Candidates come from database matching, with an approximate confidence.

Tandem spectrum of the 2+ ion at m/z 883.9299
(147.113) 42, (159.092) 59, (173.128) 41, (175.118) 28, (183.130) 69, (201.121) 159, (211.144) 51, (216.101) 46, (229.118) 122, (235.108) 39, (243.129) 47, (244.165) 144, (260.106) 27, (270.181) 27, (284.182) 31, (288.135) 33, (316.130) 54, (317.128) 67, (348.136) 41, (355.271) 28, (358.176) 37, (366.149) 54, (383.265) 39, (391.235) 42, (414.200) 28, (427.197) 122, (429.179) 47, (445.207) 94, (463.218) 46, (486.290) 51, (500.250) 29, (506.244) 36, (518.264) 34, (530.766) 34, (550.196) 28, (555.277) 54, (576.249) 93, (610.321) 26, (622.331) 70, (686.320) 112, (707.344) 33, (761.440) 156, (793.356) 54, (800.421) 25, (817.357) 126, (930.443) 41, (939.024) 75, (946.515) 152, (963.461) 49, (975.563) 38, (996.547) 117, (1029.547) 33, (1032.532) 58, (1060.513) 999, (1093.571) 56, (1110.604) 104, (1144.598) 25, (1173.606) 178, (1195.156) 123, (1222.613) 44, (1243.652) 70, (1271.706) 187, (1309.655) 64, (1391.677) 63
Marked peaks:
m/z 147.113: y1
m/z 244.165: y2
m/z 506.244: y4
m/z 793.356: y7
m/z 963.461: y9
m/z 1060.513: y10
m/z 530.766: y10++
m/z 1173.606: y11
m/z 1391.677: y13
m/z 229.118: b2
m/z 463.218: b4
m/z 707.344: b6
m/z 358.176: b3-H2O
m/z 445.207: b4-H2O
m/z 576.249: b5-H2O
m/z 201.121: a2
m/z 211.144: internal-LP
m/z 235.108: internal-FS
m/z 348.136: internal-FSM-H2O
m/z 366.149: internal-FSM
m/z 555.277: internal-PGISAE
ID: EVFSMLPGISAEMMPK 99%
Modifications: none
Molecular formula: C78H127N17O23S3
Calculated monoisotopic mass: 1765.8453 Da
Explained intensity: 47%

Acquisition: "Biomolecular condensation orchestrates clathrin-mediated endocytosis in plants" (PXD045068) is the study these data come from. The sample under study is from Arabidopsis thaliana. Conditions of this sample: strain: PSB-D; material: cell suspension culture. Peptides were produced with trypsin as the protease. Acquisition was done on Q Exactive.